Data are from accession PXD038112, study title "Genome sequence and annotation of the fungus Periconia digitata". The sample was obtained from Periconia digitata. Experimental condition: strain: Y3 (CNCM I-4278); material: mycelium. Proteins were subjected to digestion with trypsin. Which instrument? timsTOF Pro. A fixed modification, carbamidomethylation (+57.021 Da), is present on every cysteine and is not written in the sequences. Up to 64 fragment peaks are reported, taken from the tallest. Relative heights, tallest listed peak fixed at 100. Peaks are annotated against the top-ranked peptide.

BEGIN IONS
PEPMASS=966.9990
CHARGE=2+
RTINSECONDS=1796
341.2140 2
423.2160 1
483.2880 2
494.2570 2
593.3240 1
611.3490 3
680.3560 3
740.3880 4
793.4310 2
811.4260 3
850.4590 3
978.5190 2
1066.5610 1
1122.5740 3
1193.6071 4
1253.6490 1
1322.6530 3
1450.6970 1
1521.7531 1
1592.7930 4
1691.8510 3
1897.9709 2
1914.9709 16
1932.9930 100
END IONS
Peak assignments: 341.2140 -> b3, 423.2160 -> y3, 483.2880 -> b5, 494.2570 -> y4, 593.3240 -> y5, 611.3490 -> b6, 680.3560 -> y6, 740.3880 -> b7, 793.4310 -> y7, 811.4260 -> b8, 850.4590 -> y8, 978.5190 -> y9, 1122.5740 -> y11, 1193.6071 -> y12, 1253.6490 -> b13, 1322.6530 -> y13, 1450.6970 -> y14, 1521.7531 -> y15, 1592.7930 -> y16, 1691.8510 -> y17, 1932.9930 -> prec
Best hit: QLVAAQEAGSQGLSVAFEK, 0.99
Calculated monoisotopic mass: 1931.9953 Da; Intensity explained: 89%; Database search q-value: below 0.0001; From protein: 21 kDa subunit of NADH dehydrogenase (PDIGIT_LOCUS11461, A0A9W4UKI9); Position in protein: 116-134; Species: Periconia digitata; Precursor neutral mass: 1931.983 Da